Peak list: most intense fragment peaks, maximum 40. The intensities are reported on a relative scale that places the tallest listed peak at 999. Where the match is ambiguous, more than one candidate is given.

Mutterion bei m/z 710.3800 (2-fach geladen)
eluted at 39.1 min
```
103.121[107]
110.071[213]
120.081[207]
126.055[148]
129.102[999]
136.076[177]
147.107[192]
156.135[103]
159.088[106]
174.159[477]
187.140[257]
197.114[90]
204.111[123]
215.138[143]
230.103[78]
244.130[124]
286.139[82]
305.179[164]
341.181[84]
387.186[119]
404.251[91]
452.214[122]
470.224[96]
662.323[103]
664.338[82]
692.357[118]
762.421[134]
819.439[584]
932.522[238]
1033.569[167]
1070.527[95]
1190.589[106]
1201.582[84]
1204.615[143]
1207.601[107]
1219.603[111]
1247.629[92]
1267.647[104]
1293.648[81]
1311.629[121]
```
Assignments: y3 +TGK = 305.179 | y4 +V = 404.251 | y8 = 762.421 | y9 +G = 819.439 | y10 +I = 932.522 | y11 +T = 1033.569 | b3 +GDL = 286.139 | b4 +T = 387.186 | y1-H2O = 129.102 | b5-H2O = 470.224
Proposed peptides: {"GDLTTIGGAMVVTGK": "very strong, 99%"}
Molecular formula: C60H106N16O21S; Backbone bonds with an ion: 7 of 14; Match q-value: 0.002; Observed mass: 1418.745 Da; Specificity: one end was not made by the enzyme; Stretches of unproven order: G1-L3, G8-V11, T13-K15

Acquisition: Digestion of the proteins employed trypsin.